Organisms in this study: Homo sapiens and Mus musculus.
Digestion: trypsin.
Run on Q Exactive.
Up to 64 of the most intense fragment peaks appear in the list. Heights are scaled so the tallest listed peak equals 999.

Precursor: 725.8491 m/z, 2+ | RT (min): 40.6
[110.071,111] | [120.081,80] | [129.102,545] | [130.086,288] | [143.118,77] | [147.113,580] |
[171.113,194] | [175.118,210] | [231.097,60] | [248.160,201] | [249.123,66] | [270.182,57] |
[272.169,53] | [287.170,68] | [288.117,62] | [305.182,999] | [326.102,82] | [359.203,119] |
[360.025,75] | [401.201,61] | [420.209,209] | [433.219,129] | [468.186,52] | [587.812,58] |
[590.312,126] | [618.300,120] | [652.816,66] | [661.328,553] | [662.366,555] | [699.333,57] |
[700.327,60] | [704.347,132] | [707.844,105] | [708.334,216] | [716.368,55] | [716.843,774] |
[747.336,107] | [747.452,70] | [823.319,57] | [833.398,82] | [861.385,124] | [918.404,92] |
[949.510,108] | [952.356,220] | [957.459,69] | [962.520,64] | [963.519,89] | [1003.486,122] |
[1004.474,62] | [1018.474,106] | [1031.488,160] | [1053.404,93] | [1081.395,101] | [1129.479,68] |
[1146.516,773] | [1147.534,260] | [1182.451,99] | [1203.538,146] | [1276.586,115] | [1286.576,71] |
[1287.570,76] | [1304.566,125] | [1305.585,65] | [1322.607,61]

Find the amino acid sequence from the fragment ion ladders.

The neutral mass calculated from the precursor m/z 725.8491 and charge 2+ is 1449.684 Da.

The y series is read from the C-terminus and starts from water plus a proton (19.018):
y1 147.113: +128.095 = K
y2 248.160: +101.047 = T
y3 305.182: +57.022 = G
y4 420.209: +115.027 = D
y6 590.312: +170.103 = tentatively A + V, or G + L/I, order unknown
y8 833.398: +243.086 = tentatively D + Q, or E + N, or G + W, order unknown
y10 1018.474: +185.076 = tentatively A + N, or G + Q, order unknown
Final y -> MH+: 432.22 = an open gap

Stepping through the b ions from the N-terminus, beginning from a proton (1.007):
b? 433.219: +432.212 = an open gap
b? 618.300: +185.081 = tentatively A + N, or G + Q, order unknown
b? 747.336: +129.036 = E
b? 861.385: +114.049 = N
b? 918.404: +57.019 = G
b? 1031.488: +113.084 = L/I
b? 1146.516: +115.028 = D
b? 1203.538: +57.022 = G
Going from the last b ion to the whole peptide (MH+ minus water): 229.14 = tentatively K + T, order unknown

These steps get as far as [gap 432.212][gap 185.081]ENGLDGTK, leaving the gaps open. Read L as L or I.

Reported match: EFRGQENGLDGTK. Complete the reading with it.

EFR weighs 432.212, for the gap of 432.212.
GQ weighs 185.080, for the gap of 185.081.
Whole peptide: calculated 1449.685 Da, measured 1449.684.

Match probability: 99%
Labelled peaks: 120.081: Imm-F; 129.102: y1-18; 130.086: y1-17; 143.118: internal GL-28; 147.113: y1; 171.113: internal GL; 248.160: y2; 249.123: a2; 287.170: y3-18; 305.182: y3; 420.209: y4; 433.219: b3; 590.312: y6; 618.300: b5; 652.816: y12-17^2; 661.328: y12^2; 716.843: precursor-18^2; 747.336: b6; 833.398: y8; 861.385: b7; 918.404: b8; 1018.474: y10; 1031.488: b9; 1129.479: b10-17; 1146.516: b10; 1203.538: b11; 1286.576: b12-18; 1287.570: b12-18 M+1